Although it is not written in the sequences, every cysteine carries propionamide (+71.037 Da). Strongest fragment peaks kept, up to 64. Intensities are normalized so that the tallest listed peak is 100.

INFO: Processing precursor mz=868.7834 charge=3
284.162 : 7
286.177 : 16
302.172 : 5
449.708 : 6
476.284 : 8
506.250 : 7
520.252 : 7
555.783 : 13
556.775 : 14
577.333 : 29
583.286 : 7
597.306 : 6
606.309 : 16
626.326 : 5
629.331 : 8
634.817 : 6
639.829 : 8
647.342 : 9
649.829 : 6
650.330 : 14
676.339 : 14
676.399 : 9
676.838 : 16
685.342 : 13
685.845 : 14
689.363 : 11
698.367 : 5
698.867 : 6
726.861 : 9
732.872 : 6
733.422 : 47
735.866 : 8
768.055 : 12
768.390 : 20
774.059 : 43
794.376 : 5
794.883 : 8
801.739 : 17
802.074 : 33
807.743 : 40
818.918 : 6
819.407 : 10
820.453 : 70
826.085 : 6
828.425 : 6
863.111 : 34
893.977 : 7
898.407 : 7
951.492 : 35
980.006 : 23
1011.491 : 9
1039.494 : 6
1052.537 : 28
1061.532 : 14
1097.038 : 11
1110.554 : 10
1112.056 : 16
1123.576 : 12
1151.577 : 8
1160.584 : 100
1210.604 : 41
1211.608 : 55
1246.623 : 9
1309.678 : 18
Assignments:
476.284	y4
577.333	y5
676.399	y6
733.422	y7
820.453	y8
951.492	y9
1052.537	y10
1123.576	y11
1210.604	y12
1309.678	y13
286.177	b3
647.342	b6
629.331	b6-H2O
1011.491	b10-H2O
284.162	internal VTT-H2O
302.172	internal VTT
1211.608	y12 isotope
Best match: LATPTYGDLN[-17.0265]H[+15.9949]LVSATMSGVTTSLR
Assignment confidence: unlikely, 35%
Neutral mass: 2603.328 Da

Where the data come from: Sample: Homo sapiens. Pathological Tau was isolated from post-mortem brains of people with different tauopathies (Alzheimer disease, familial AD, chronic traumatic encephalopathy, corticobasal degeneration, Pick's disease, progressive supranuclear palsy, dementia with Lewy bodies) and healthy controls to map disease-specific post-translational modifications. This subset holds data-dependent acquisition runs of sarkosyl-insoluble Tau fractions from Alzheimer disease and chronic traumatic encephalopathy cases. Digestion protease: trypsin. Note that the instrument was timsTOF Pro.